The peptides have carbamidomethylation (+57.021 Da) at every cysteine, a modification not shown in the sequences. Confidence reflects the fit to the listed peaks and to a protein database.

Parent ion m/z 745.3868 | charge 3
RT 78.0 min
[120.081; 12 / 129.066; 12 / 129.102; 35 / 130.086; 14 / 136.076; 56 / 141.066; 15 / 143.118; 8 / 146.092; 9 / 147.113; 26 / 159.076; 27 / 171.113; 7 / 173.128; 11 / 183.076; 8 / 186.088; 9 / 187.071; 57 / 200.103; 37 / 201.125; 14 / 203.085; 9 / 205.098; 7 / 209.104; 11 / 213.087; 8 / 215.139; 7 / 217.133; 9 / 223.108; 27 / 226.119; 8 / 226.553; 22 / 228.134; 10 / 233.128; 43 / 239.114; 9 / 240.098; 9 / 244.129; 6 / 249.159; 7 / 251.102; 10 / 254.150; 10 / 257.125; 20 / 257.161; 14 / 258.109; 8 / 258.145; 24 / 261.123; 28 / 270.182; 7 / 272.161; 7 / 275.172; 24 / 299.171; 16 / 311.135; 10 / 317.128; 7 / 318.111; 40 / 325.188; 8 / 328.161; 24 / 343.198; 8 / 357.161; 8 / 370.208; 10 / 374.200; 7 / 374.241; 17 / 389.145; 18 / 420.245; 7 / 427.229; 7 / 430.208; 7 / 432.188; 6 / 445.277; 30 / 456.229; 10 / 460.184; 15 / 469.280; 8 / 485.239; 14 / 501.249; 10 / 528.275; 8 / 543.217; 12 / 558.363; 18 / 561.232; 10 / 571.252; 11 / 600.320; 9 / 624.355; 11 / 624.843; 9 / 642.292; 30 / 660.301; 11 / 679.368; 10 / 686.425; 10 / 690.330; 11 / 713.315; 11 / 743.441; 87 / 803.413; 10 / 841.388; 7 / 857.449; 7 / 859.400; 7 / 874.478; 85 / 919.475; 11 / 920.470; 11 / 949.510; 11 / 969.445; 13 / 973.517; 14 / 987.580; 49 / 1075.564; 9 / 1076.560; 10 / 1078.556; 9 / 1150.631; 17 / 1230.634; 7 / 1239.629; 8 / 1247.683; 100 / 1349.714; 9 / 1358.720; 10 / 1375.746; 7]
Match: GEMAATVAQQPYLMGQLAVQK (prob. 90%)
Chemical formula: C97H160N26O30S2
Monoisotopic mass: 2233.1235 Da
Precursor error: +6.7 ppm
Bond coverage: 18 of 20
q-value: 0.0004
Source protein: Monosaccharide ABC transporter substrate-binding protein, CUT2 family (Ferpe_0154, H9U9W4)
Residues: 247-267
Measured neutral mass: 2233.139 Da
Order not shown by the fragments: G1-E2, A8-Q9
Labelled peaks:
| m/z | ion |
|---|---|
| 129.102 | y1-H2O |
| 130.086 | y1-NH3 |
| 136.076 | immonium Y |
| 143.118 | internal VA-CO |
| 147.113 | y1 |
| 159.076 | a2 |
| 171.113 | internal VA |
| 173.128 | internal TV-CO |
| 186.088 | internal GQ |
| 187.071 | b2 |
| 200.103 | internal AQ |
| 201.125 | internal TV |
| 203.085 | internal MA |
| 226.119 | internal QP |
| 228.134 | internal VQ |
| 233.128 | internal PY-CO |
| 244.129 | internal AAT |
| 254.150 | internal ATV-H2O |
| 257.125 | internal QQ |
| 257.161 | y2-H2O |
| 258.145 | y2-NH3 |
| 261.123 | internal PY |
| 272.161 | internal ATV |
| 275.172 | y2 |
| 299.171 | internal VAQ |
| 317.128 | internal MGQ |
| 318.111 | b3 |
| 328.161 | internal AQQ |
| 343.198 | internal AATV |
| 370.208 | internal GQLA |
| 374.241 | y3 |
| 389.145 | b4 |
| 427.229 | internal VAQQ |
| 432.188 | a5 |
| 445.277 | y4 |
| 460.184 | b5 |
| 543.217 | b6-H2O |
| 558.363 | y5 |
| 561.232 | b6 |
| 624.355 | y11++ |
| 642.292 | b7-H2O |
| 660.301 | b7 |
| 686.425 | y6 |
| 690.330 | internal PYLMGQ |
| 743.441 | y7 |
| 841.388 | b9-H2O |
| 857.449 | y8-NH3 |
| 859.400 | b9 |
| 874.478 | y8 |
| 969.445 | b10-H2O |
| 987.580 | y9 |
| 1150.631 | y10 |
| 1247.683 | y11 |
| 1358.720 | y12-NH3 |
| 1375.746 | y12 |

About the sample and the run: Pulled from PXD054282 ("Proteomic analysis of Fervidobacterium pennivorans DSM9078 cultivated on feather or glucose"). The analysed material came from Fervidobacterium pennivorans DSM 9078. Peptides were produced with trypsin as the protease. Acquisition was done on Orbitrap Exploris 480.